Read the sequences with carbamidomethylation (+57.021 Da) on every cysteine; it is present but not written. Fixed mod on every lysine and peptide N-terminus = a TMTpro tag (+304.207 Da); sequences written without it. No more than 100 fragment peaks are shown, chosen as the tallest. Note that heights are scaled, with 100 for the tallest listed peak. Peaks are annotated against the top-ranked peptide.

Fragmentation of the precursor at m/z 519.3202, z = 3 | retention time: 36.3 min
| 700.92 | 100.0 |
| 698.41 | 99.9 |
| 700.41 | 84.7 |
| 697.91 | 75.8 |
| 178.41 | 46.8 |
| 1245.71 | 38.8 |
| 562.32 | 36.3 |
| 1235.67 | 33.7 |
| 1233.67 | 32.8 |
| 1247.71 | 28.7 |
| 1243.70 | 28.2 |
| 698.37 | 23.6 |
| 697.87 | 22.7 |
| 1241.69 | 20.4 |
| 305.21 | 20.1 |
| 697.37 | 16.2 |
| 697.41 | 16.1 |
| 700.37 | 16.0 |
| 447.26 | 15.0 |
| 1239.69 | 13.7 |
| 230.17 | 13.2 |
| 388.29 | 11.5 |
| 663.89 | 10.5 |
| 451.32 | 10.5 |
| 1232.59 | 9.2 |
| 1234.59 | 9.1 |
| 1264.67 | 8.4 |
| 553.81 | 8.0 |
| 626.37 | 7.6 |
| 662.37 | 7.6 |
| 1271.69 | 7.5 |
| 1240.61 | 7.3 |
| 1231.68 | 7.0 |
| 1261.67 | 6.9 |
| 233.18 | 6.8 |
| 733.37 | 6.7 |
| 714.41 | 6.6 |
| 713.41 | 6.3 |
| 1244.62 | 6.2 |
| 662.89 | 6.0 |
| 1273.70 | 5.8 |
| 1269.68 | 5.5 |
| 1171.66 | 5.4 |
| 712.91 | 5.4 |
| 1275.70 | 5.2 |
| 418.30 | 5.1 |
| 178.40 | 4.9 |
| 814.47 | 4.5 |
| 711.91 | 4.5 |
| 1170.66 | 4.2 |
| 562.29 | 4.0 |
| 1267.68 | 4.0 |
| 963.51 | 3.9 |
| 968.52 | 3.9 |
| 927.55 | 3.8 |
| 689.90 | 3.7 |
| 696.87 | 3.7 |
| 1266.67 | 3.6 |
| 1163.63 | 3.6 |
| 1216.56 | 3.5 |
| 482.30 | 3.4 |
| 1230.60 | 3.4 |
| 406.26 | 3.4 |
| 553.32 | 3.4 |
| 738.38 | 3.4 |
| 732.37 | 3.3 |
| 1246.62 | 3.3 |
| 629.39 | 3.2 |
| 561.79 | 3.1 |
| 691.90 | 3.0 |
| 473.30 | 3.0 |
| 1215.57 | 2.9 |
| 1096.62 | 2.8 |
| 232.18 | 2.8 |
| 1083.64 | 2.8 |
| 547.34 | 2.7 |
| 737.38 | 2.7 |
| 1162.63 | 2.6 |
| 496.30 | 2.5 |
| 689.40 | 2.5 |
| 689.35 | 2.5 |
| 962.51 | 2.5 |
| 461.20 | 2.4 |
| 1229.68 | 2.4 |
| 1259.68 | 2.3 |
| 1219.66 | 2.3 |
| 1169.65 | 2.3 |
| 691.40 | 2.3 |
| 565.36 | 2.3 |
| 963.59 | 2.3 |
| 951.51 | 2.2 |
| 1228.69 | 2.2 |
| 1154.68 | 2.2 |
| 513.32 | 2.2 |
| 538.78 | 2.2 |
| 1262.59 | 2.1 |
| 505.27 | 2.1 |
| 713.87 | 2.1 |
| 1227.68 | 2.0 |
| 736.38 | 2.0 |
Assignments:
451.32,y1
496.30,y6++
418.30,b1
565.36,b2
513.32,precursor-H2O+++
305.21,tag ion
Suggested sequence: IFQGQINK
ID confidence: moderate

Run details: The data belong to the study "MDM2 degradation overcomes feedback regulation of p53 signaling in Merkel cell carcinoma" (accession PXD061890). The specimen is from Homo sapiens. Proteolysis was carried out with trypsin. Spectra were acquired by HCD fragmentation; the instrument was Orbitrap Fusion Lumos.